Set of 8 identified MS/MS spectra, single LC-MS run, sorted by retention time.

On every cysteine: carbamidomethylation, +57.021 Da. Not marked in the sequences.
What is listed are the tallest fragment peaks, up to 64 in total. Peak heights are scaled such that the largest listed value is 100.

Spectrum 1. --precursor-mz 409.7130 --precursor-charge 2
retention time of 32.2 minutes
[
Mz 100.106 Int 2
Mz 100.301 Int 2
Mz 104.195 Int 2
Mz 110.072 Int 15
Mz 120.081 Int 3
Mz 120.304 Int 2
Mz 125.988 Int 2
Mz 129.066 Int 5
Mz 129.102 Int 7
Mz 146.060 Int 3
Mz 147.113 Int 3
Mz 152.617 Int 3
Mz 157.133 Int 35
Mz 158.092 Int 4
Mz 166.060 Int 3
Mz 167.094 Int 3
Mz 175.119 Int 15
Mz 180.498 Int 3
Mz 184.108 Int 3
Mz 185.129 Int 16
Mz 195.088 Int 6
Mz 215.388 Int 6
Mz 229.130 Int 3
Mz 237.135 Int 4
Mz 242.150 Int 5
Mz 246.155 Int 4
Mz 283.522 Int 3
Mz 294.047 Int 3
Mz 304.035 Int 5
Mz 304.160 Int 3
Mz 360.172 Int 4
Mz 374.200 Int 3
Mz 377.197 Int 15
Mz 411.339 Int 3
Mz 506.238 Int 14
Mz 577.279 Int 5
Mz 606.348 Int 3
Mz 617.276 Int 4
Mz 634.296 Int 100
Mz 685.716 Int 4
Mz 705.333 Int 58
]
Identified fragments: y1 175.119, y2 246.155, y3 377.197, y4 506.238, y5 577.279, y6 634.296, y7 705.333, b2 185.129, b3 242.150, y1-NH3 158.092, y2-NH3 229.130, y3-NH3 360.172, y6-NH3 617.276, a2 157.133, AG internal 129.066
Plausible peptides:
  LAGAEMAR (99%)
Mass error: -0.2 ppm | Backbone bonds with an ion: 7 of 7 | Protein match: Small ribosomal subunit protein uS3 (rpsC, A0AAI8MLI8) | Organism: Helicobacter cinaedi | Observed mass: 817.411 Da

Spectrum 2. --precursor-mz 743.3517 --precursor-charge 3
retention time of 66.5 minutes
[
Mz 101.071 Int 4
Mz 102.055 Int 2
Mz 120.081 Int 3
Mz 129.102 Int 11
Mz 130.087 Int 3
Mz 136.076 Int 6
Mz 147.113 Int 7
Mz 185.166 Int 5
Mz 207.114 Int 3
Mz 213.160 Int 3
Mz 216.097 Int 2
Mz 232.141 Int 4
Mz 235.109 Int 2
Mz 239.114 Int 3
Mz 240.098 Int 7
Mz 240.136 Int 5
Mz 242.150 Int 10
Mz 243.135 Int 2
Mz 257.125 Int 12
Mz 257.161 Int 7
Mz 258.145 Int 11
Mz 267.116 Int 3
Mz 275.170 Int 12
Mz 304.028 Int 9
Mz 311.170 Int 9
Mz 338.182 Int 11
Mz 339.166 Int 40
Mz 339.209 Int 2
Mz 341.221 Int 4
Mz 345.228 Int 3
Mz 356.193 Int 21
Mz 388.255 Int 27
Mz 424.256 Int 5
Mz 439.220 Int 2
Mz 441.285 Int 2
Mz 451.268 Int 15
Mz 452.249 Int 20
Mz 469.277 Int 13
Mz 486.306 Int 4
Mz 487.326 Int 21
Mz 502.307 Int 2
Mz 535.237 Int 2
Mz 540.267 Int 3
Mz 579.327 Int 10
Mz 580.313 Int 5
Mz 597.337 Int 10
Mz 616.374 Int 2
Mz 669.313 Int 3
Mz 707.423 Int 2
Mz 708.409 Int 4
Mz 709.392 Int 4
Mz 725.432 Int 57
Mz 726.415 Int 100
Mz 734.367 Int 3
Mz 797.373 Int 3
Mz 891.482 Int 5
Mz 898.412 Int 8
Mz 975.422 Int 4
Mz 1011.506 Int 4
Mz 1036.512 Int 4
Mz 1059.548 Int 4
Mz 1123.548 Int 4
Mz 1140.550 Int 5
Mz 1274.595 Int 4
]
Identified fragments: y1 147.113, y3 439.220, y4 540.267, y5 669.313, y6 797.373, y7 898.412, y8 1011.506, y9 1140.550, b2 258.145, b9 975.422, y1-H2O 129.102, y1-NH3 130.087, b2-H2O 240.136, b3-H2O 311.170, a1 102.055, imm. Q 101.071, imm. Y 136.076
Plausible peptides:
  EKAACESQALEITQETYEK (90%)
Mass error: +0.8 ppm | Backbone bonds with an ion: 10 of 18 | Protein match: Uncharacterized protein (HCBAA847_1446, A0AAI8MNC9) | Organism: Helicobacter cinaedi | Observed mass: 2227.033 Da

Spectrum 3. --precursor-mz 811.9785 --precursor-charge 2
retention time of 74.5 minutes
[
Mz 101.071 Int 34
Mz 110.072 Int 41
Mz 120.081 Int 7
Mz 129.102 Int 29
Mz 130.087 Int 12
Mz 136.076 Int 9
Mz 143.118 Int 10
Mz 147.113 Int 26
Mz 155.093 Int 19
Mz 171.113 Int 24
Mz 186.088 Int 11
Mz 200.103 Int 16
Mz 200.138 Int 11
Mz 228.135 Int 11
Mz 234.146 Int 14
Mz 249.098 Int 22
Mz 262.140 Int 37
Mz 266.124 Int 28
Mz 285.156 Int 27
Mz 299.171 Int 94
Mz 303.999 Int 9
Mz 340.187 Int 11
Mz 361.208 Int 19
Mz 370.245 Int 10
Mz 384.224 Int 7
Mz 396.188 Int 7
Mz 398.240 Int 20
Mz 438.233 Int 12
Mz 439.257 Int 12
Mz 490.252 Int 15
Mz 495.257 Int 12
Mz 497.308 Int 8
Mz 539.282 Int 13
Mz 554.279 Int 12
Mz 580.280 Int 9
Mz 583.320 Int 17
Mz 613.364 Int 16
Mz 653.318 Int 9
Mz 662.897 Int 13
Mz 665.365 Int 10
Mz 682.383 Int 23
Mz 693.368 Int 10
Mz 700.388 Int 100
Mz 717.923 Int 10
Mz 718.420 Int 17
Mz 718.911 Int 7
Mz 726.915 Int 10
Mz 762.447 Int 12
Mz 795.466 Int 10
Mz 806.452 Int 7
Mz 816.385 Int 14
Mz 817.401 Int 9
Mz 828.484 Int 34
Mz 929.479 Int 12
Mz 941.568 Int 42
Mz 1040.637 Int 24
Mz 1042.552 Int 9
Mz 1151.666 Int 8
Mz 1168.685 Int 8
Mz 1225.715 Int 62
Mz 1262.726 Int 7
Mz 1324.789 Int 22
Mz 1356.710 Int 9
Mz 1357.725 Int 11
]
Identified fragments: y1 147.113, y2 262.140, y3 361.208, y4 490.252, y6 700.388, y7 828.484, y8 941.568, y9 1040.637, y10 1168.685, y11 1225.715, y11++ 613.364, y12 1324.789, y12++ 662.897, y14++ 762.447, b2 171.113, b3 299.171, b4 398.240, b6 583.320, b7 682.383, b8 795.466, y1-H2O 129.102, y1-NH3 130.087, y10-NH3 1151.666, y13-H2O++ 717.923, y13-NH3++ 718.420, b5-NH3 438.233, b7-NH3 665.365, a2 143.118, a4 370.245, GQ internal 186.088, AQ internal 200.103, QV-CO internal 200.138, QV internal 228.135, QVG internal 285.156, PIE internal 340.187, VGQV internal 384.224, PIEV internal 439.257, PIEVD internal 554.279, imm. Q 101.071
Plausible peptides:
  VAQVGQVLKPIEVDK (99%)
Mass error: +1.3 ppm | Backbone bonds with an ion: 13 of 14 | Observed mass: 1621.942 Da
Another precursor seems to contribute: HQSNILLYNTGFSK [z=2] - y2 234.146, b2 266.124, y5 539.282, b5 580.280, b6 693.368, b7 806.452, y7 816.385, y8 929.479, y9 1042.552, y12 1356.710

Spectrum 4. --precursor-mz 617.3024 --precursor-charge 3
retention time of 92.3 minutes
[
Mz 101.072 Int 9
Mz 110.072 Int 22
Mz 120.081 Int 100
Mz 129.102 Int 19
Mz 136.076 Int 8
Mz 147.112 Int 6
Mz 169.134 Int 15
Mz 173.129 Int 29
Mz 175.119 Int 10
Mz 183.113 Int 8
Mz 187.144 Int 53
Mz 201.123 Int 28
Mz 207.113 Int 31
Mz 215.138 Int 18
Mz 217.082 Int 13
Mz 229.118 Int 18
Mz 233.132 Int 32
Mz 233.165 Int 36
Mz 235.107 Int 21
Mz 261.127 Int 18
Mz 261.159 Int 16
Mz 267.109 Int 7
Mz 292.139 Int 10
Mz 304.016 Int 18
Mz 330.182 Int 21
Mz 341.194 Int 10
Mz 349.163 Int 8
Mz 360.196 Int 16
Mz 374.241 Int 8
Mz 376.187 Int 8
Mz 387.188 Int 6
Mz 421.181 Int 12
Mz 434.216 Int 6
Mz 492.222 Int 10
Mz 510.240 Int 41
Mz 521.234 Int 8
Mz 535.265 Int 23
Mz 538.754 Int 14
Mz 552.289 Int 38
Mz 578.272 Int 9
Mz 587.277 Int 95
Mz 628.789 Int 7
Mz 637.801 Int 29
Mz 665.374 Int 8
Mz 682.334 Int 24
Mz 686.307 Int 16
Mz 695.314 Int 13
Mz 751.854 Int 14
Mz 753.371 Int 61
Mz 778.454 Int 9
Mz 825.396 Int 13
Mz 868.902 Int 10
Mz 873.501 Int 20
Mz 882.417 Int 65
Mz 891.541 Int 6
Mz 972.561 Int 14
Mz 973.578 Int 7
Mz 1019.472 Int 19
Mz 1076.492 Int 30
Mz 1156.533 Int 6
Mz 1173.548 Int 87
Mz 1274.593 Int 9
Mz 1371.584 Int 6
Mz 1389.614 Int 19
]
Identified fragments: y1 175.119, y3 434.216, y4 535.265, y5 682.334, y6 753.371, y7 882.417, y8 1019.472, y8++ 510.240, y9 1076.492, y9++ 538.754, y10 1173.548, y10++ 587.277, y11 1274.593, y11++ 637.801, y12 1389.614, y12++ 695.314, y13++ 751.854, y14++ 825.396, y15++ 868.902, b2 201.123, y10-H2O++ 578.272, y11-H2O++ 628.789, y12-H2O++ 686.307, b2-H2O 183.113, b3-H2O 330.182, a2 173.129, SF-CO internal 207.113, DT internal 217.082, ID internal 229.118, FI-CO internal 233.165, SF internal 235.107, FI internal 261.159, HE internal 267.109, PGH internal 292.139, FID internal 376.187, PGHE internal 421.181, PGHEA internal 492.222, imm. Q 101.072, imm. H 110.072, imm. F 120.081
Plausible peptides:
  ISFIDTPGHEAFTQMR (99%)
Mass error: +1.4 ppm | Backbone bonds with an ion: 14 of 15 | Protein match: Translation initiation factor IF-2 (infB, A0AAI8MKP0) | Organism: Helicobacter cinaedi | Observed mass: 1848.885 Da

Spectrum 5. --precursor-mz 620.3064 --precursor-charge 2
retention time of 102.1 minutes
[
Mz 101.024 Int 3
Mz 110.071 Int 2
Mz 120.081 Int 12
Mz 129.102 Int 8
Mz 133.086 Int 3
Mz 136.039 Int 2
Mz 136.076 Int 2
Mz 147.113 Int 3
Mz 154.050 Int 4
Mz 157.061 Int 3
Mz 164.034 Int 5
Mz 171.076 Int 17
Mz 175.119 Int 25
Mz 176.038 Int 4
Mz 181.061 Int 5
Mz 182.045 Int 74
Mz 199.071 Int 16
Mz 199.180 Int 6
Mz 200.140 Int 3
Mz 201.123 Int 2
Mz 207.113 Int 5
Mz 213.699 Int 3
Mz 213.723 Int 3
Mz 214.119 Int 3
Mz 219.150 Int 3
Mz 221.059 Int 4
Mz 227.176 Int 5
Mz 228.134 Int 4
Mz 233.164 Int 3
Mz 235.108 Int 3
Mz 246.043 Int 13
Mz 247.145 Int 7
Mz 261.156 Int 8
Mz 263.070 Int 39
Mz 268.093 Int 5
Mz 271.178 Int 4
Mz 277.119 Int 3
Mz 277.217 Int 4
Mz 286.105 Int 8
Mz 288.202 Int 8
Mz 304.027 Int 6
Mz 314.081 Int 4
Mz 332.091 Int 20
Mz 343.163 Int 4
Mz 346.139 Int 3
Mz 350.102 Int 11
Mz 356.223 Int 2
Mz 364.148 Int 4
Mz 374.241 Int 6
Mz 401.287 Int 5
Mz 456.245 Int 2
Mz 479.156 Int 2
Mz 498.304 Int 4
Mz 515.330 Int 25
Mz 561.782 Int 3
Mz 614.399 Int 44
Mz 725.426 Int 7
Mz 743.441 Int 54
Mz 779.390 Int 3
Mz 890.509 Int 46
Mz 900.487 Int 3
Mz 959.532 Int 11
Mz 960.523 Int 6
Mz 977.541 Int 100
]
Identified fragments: y1 175.119, y2 288.202, y3 401.287, y4 515.330, y5 614.399, y6 743.441, y7 890.509, y8 977.541, b2 263.070, b3 350.102, y2-NH3 271.178, y4-NH3 498.304, y6-H2O 725.426, y8-H2O 959.532, y8-NH3 960.523, b2-CH4SO 199.071, b3-CH4SO 286.105, b3-H2O 332.091, b4-H2O 479.156, LL-CO internal 199.180, NL-CO internal 200.140, SF-CO internal 207.113, VN internal 214.119, LL internal 227.176, NL internal 228.134, SF internal 235.108, FE internal 277.119, EVN internal 343.163, SFE-H2O internal 346.139, SFE internal 364.148, EVNL internal 456.245, imm. F 120.081
Plausible peptides:
  DM(ox)SFEVNLLR (99%)
Mass error: +1.4 ppm | Backbone bonds with an ion: 8 of 9 | Protein match: Uncharacterized protein (HCBAA847_0761, A0AAI8MMG8) | Organism: Helicobacter cinaedi | Observed mass: 1238.598 Da

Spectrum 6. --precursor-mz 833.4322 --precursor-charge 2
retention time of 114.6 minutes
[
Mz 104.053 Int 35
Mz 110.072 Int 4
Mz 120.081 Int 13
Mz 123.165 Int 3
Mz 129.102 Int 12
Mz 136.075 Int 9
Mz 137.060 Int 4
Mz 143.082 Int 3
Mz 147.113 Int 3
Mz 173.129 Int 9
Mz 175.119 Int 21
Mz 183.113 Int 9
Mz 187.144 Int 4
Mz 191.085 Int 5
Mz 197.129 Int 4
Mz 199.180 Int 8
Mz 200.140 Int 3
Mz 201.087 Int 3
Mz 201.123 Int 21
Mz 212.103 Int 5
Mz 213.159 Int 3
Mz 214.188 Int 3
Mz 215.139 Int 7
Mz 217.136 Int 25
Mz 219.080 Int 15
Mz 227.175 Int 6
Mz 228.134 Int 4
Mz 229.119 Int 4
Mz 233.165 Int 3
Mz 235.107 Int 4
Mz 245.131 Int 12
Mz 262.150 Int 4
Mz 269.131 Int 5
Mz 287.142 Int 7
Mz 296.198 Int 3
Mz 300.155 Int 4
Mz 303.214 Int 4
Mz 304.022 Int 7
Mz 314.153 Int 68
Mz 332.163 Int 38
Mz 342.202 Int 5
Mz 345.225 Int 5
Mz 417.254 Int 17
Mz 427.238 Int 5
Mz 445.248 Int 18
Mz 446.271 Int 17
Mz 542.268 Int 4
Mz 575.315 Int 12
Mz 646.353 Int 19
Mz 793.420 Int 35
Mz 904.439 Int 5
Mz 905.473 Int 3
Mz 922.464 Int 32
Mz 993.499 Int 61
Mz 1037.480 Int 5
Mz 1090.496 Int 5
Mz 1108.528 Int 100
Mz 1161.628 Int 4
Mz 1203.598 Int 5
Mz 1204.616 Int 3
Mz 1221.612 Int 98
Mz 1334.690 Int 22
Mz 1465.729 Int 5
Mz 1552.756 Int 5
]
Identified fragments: y1 175.119, y3 345.225, y4 446.271, y5 575.315, y6 646.353, y7 793.420, y8 922.464, y9 993.499, y10 1108.528, y11 1221.612, y12 1334.690, y13 1465.729, y14 1552.756, b2 201.123, b3 332.163, b4 445.248, y11-H2O 1203.598, b2-H2O 183.113, b3-H2O 314.153, b4-H2O 427.238, a2 173.129, a4 417.254, SM-CO internal 191.085, II-CO internal 199.180, AE internal 201.087, MI-CO internal 217.136, SM internal 219.080, II internal 227.175, ID internal 229.119, MI internal 245.131, IDA internal 300.155, IID internal 342.202, imm. M 104.053, imm. F 120.081
Plausible peptides:
  ISMIIDAEFAETAVR (99%)
Mass error: +3.3 ppm | Backbone bonds with an ion: 13 of 14 | Protein match: Aspartokinase (lysC, A0AAI8ML20) | Organism: Helicobacter cinaedi | Observed mass: 1664.850 Da

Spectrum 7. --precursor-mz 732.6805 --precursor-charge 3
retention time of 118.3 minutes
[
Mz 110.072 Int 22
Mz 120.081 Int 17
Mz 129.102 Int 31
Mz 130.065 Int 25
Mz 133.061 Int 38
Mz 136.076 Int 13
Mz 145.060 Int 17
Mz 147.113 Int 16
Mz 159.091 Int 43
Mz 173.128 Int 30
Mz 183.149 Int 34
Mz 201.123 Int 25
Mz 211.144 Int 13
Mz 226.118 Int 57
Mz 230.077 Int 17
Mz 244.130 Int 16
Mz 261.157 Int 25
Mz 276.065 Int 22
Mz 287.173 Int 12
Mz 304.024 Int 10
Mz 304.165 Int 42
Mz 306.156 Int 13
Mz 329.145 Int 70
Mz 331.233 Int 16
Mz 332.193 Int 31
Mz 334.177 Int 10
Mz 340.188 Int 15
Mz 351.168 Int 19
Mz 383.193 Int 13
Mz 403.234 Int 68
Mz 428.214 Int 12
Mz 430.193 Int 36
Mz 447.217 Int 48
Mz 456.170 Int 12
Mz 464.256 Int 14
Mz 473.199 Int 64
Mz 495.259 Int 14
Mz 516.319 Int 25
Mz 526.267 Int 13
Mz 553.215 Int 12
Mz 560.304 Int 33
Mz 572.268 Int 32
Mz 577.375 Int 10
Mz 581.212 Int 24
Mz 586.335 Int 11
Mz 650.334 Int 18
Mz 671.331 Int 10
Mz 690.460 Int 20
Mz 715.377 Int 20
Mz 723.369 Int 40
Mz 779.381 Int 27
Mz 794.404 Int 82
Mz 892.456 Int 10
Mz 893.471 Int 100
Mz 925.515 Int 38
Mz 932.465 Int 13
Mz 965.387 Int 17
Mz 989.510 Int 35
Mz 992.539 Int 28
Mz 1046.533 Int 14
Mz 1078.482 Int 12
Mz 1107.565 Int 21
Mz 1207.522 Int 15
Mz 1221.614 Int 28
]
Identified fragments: y1 147.113, y3 351.168, y4 464.256, y5 650.334, y6 779.381, y7 892.456, y8 989.510, y8++ 495.259, b2 276.065, b5 581.212, b8 965.387, b9 1078.482, b10 1207.522, y1-H2O 129.102, y3-CH4SO 287.173, y5-CH4SO 586.335, y6-CH4SO 715.377, y8-CH4SO 925.515, a5 553.215, imm. H 110.072, imm. W 159.091
Plausible peptides:
  DCPAHPTWLEPIEWLGM(ox)K (99%)
Mass error: +0.8 ppm | Backbone bonds with an ion: 11 of 17 | Protein match: Biotin sulfoxide reductase (bisC, A0AAI8MPH3) | Organism: Helicobacter cinaedi | Observed mass: 2195.020 Da

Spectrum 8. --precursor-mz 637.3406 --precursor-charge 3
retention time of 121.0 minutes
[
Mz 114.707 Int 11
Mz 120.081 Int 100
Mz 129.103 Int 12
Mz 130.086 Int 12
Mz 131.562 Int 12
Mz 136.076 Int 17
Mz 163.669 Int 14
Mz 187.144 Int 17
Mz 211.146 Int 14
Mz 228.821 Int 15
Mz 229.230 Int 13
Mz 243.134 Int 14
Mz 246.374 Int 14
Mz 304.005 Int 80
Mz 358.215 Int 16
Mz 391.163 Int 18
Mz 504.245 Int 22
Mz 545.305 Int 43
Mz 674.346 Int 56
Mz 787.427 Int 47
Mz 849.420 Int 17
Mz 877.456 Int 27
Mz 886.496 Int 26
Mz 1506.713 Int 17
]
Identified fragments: y5 545.305, y6 674.346, y7 787.427, y8 886.496, b3 391.163, b4 504.245, b7 877.456, y1-H2O 129.103, y1-NH3 130.086, PL internal 211.146, IE internal 243.134, PLF internal 358.215, imm. F 120.081, imm. Y 136.076
Plausible peptides:
  QDFIYPLFVIEGQNVK (90%)
Mass error: +0.7 ppm | Backbone bonds with an ion: 7 of 15 | Protein match: Delta-aminolevulinic acid dehydratase (hemB, A0AAI8QH67) | Organism: Helicobacter cinaedi | Observed mass: 1909.000 Da

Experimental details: This one is from Helicobacter cinaedi CCUG 18818 = ATCC BAA-847. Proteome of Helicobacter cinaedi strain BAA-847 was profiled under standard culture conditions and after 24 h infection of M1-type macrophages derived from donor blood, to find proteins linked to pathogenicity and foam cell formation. Peptides were produced with trypsin as the protease. Data acquired on Q Exactive HF.